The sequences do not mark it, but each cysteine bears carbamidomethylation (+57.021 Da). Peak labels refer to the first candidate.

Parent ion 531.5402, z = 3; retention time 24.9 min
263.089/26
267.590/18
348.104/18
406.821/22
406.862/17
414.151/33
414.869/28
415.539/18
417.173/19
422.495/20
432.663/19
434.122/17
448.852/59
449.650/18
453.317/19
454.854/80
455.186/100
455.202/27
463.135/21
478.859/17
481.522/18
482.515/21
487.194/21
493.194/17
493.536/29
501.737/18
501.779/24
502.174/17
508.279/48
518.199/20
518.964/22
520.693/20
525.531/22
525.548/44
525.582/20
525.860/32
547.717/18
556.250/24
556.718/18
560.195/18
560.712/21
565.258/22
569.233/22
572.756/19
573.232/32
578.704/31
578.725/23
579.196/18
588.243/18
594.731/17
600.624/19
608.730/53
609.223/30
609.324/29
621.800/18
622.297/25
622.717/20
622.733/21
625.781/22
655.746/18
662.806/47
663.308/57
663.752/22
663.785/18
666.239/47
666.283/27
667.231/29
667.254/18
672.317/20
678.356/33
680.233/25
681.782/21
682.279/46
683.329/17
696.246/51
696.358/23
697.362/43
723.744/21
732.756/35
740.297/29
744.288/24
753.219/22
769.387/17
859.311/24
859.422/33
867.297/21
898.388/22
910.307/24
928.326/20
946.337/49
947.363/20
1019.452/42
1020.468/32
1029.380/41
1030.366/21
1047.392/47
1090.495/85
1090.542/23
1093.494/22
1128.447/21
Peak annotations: {"508.279": "y_4", "525.531": "prec-18^3+", "525.860": "prec-17^3+", "609.324": "y_5", "662.806": "y_11^2+", "663.308": "y_11^2+ isotope", "666.239": "b_11^2+", "696.358": "y_6", "859.422": "y_7", "1019.452": "y_8", "1090.495": "y_9"}
Match: DDPHACYSTVFDK and a calcium ion in place of two protons (+37.947 Da), position not fixed by the fragments - 0.90
Protein: Albumin (ALB, P02769)
Species: Bos taurus
Observed mass: 1591.599 Da

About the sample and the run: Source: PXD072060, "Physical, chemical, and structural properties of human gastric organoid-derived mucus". The study covers Homo sapiens and Sus scrofa domesticus. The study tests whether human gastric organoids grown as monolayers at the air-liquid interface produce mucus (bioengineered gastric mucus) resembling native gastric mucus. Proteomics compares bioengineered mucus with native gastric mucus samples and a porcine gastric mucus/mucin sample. The proteins were cleaved with trypsin. Instrument used: Bruker Daltonics timsTOF series.